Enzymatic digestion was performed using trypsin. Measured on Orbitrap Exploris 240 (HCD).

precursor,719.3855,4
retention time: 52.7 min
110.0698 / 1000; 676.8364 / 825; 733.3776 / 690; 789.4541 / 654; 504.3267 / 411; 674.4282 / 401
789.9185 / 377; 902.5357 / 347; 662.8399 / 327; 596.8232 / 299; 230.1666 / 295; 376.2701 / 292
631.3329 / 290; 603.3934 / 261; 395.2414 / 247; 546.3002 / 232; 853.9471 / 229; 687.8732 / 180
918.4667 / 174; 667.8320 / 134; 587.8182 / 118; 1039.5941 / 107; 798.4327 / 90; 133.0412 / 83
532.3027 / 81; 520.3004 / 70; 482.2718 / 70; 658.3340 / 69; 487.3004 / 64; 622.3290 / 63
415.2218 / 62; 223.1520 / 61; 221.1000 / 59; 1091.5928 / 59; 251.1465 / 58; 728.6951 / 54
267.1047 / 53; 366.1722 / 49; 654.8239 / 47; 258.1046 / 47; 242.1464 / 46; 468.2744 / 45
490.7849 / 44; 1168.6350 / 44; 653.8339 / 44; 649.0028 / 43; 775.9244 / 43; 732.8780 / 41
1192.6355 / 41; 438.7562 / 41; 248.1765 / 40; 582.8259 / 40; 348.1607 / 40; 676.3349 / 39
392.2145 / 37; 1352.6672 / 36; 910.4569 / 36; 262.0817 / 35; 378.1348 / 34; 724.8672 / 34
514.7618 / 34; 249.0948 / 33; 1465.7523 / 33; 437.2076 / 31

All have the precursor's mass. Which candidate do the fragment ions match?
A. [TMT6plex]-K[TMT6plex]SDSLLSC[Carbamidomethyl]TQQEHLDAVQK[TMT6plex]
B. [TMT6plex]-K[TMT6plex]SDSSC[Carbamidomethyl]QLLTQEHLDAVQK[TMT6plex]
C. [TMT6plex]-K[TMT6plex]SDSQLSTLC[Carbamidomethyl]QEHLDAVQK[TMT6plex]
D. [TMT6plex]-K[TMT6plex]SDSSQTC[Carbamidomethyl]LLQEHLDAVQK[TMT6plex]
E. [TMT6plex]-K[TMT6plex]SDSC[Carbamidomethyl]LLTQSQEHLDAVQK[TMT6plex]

[TMT6plex]-K[TMT6plex]SDSSQTC[Carbamidomethyl]LLQEHLDAVQK[TMT6plex] (D). A count of matched b and y ions gives 15 for A, 16 for B, 15 for C, 24 for D and 15 for E.

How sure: almost certain
Peak labels: [(110.0698, "imm H"), (133.0412, "imm C(cam)"), (223.1520, "internal-HL-CO"), (230.1666, "cleaved tag"), (242.1464, "internal-LQ"), (249.0948, "internal-EH-H2O"), (251.1465, "internal-HL"), (258.1046, "internal-QE"), (262.0817, "internal-TC[Carbamidomethyl]"), (267.1047, "internal-EH"), (366.1722, "internal-HLD"), (376.2701, "y1"), (395.2414, "b3++"), (437.2076, "internal-HLDA"), (438.7562, "b4++"), (482.2718, "b5++"), (487.3004, "y2-NH3"), (504.3267, "y2"), (520.3004, "y7++"), (546.3002, "b6++"), (587.8182, "b7-H2O++"), (596.8232, "b7++"), (603.3934, "y3"), (658.3340, "b13+++"), (667.8320, "b8-H2O++"), (674.4282, "y4"), (676.8364, "b8++"), (724.8672, "b9-NH3++"), (733.3776, "b9++"), (789.4541, "y5"), (789.9185, "b10++"), (853.9471, "b11++"), (902.5357, "y6"), (918.4667, "b12++"), (1039.5941, "y7"), (1091.5928, "b6"), (1168.6350, "y8"), (1192.6355, "b7"), (1352.6672, "b8"), (1465.7523, "b9")]